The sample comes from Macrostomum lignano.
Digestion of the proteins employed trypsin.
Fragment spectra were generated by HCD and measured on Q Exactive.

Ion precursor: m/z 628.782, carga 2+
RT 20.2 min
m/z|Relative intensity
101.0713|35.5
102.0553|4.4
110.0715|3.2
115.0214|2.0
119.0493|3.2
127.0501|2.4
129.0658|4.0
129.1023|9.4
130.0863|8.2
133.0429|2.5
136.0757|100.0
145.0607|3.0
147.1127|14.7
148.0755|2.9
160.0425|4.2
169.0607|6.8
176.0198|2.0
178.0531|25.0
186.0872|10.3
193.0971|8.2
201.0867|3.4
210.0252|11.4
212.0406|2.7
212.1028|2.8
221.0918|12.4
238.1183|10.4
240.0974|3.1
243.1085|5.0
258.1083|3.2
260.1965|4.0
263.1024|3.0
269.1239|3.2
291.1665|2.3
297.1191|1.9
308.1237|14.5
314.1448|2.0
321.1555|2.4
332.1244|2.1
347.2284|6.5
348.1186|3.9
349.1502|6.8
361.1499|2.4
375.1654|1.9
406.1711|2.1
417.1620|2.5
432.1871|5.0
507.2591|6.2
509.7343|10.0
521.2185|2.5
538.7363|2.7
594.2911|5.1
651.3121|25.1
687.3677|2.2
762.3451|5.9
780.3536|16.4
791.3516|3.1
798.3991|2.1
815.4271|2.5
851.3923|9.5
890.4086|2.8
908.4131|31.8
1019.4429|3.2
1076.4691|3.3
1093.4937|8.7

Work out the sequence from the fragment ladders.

Neutral precursor mass: 1255.549 Da, from m/z 628.782 at charge 2+.

Starting from water plus a proton (19.018), the y series reads from the C-terminus:
y1 147.1127: +128.0949 = K
y2 260.1965: +113.0838 = L/I
y3 347.2284: +87.0319 = S
y4 507.2591: +160.0307 = C(+57.02)
y5 594.2911: +87.0320 = S
y6 651.3121: +57.0210 = G
y7 780.3536: +129.0415 = E
y8 851.3923: +71.0387 = A
y9 908.4131: +57.0208 = G
y11 1093.4937: +185.0806 = maybe A + N, or G + Q; order not shown
From the final y ion to the whole peptide (MH+): 163.06 = Y

The b series goes from the N-terminus, and its starting value is a proton (1.007):
b2 221.0918: +220.0845 = maybe G + Y; order not shown
b3 349.1502: +128.0584 = Q
b4 406.1711: +57.0209 = G

Given the precursor mass, the b ion at 221.0918 and the y ion at 1093.4937 break bonds that are 57.02 apart: G

We match the spectrum to YGQGAEGSC[Carbamidomethyl]SIK, calculated mass 1255.550 Da. The steps do not tell L from I, so the letters chosen there are not shown by the ladders.

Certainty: secure, 99%
Peaks accounted for:
ion	m/z
y(1) +K	147.1127
y(2) +I	260.1965
y(3) +S	347.2284
y(4) +C[Carbamidomethyl]	507.2591
y(5) +S	594.2911
y(6) +G	651.3121
y(7) +E	780.3536
y(8) +A	851.3923
y(9) +G	908.4131
y(11) +GQ	1093.4937
b(2) +YG	221.0918
b(3) +Q	349.1502
b(4) +G	406.1711
y(1)-18	129.1023
y(1)-17	130.0863
y(7)-18	762.3451
y(9)-18	890.4086
y(10)-17	1019.4429
y(10)-18^2	509.7343
y(11)-17	1076.4691
y(11)-17^2	538.7363
b(3)-17	332.1244
a(2)	193.0971
a(3)	321.1555
int GS-18	127.0501
int GA	129.0658
int GS	145.0607
int GQ	186.0872
int AE	201.0867
int GAE-18	240.0974
int GQG	243.1085
int GAE	258.1083
int GQGA	314.1448
imm. Q	101.0713
imm. E	102.0553
imm. C(cam)	133.0429
imm. Y	136.0757